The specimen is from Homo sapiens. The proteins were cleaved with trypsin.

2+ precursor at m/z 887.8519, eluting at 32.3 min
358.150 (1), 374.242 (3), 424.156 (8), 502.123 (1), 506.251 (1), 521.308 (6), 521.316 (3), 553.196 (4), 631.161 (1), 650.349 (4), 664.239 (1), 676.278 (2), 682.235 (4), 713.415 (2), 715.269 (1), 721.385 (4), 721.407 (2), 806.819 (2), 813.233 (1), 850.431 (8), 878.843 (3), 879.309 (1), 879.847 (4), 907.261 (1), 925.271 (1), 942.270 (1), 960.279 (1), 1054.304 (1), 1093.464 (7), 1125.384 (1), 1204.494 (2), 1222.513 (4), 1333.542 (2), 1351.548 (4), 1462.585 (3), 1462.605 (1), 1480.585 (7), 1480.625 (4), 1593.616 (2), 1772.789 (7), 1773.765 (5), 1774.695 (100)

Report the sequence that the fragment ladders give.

In neutral form, the 2+ precursor at m/z 887.8519 has a mass of 1773.689 Da.

y ions, from the C-terminus, starting at water plus a proton (19.018):
y ion 374.242: +355.224 = a gap (residues unknown)
y ion 521.308: +147.066 = F
y ion 650.349: +129.041 = E
y ion 721.385: +71.036 = A
y ion 850.431: +129.046 = E
y ion 1093.464: +243.033 = Y(+79.97)
y ion 1222.513: +129.049 = E
y ion 1351.548: +129.035 = E
y ion 1480.585: +129.037 = E
Last y ion to whole peptide (MH+): 294.11 = maybe F + M(+15.99), or M + Y; order not shown

From the N-terminus, the b series, with one proton (1.007) as its origin:
b ion 424.156: +423.149 = a gap (residues unknown)
b ion 553.196: +129.040 = E
b ion 682.235: +129.039 = E
b ion 925.271: +243.036 = Y(+79.97)
b ion 1054.304: +129.033 = E

Partial sequence: {294.11}EEEY[+79.9663]EAEF{355.224}.

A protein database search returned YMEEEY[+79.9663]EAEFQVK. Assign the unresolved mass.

294.11: YM, 294.104 by calculation
355.224: QVK, 355.222 by calculation
Its calculated mass is 1773.684 Da, and the precursor gives 1773.689.

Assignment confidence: confident
Explained peaks: y3+ at 374.242 | b3+ at 424.156 | int EEY[+79.9663] at 502.123 | y4+ at 521.308 | b4+ at 553.196 | int EEEY[+79.9663] at 631.161 | y5+ at 650.349 | y10++ at 676.278 | b5+ at 682.235 | y6+ at 721.385 | y7+ at 850.431 | precursor-H2O++ at 878.843 | b6-H2O+ at 907.261 | b6+ at 925.271 | b7+ at 1054.304 | y8+ at 1093.464 | y9-H2O+ at 1204.494 | y9+ at 1222.513 | y10-H2O+ at 1333.542 | y10+ at 1351.548 | y11-H2O+ at 1462.585 | y11+ at 1480.585 | y12-H2O+ at 1593.616 | precursor+ at 1774.695